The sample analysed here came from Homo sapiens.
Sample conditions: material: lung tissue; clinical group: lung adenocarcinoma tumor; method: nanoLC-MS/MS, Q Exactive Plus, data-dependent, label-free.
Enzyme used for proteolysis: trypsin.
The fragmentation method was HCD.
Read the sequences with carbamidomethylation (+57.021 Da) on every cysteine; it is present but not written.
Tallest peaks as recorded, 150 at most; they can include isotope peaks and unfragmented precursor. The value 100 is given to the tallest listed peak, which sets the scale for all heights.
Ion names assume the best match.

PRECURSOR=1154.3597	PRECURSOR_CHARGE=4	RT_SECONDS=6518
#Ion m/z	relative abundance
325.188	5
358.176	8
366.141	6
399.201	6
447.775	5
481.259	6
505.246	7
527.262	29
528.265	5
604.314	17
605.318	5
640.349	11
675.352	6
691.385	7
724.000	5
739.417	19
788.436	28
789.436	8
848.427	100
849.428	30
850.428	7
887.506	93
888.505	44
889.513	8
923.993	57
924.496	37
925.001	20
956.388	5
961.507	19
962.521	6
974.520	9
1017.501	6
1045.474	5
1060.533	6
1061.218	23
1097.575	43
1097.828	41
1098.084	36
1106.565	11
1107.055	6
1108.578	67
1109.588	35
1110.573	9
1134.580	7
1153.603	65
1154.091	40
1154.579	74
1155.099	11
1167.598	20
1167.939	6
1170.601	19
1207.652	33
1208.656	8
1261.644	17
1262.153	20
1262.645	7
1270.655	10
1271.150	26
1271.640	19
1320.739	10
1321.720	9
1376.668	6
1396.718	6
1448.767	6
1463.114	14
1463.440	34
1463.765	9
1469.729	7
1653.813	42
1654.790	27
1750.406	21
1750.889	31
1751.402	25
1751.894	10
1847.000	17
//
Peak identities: 604.314 (y5), 848.427 (y7), 961.507 (y8), 481.259 (y8 2+), 1108.578 (y9), 1207.652 (y10), 1320.739 (y11), 1448.767 (y12), 1847.000 (y16), 923.993 (y16 2+), 974.520 (y17 2+), 1750.406 (y30 2+), 1261.644 (y33 3+), 325.188 (b3), 1321.720 (b12-H2O), 358.176 (internal PPY), 399.201 (internal PPGF), 505.246 (internal PPYF), 527.262 (internal PPGFQ), 640.349 (internal PPGFQL), 675.352 (internal PPYFVA), 691.385 (internal PYFVAL), 528.265 (internal PPGFQ 13C), 605.318 (y5 13C), 849.428 (y7 13C), 850.428 (y7 13C2), 924.496 (y16 2+ 13C), 925.001 (y16 2+ 13C2), 1109.588 (y9 13C), 1208.656 (y10 13C)
Assignment: NIPPYFVALVPQEEELDDQKIQVTPPGFQLVFLPFADDKR isolated at M+1, strong
Mods: none | Molecular formula: C216H326N50O62 | Theoretical neutral mass: 4612.3894 Da | Explained intensity: 39% | Cleavages seen: 12 of 39 | Protein match: X-ray repair cross-complementing protein 6 (XRCC6, P12956) | Location: 405-444 | Taxon: Homo sapiens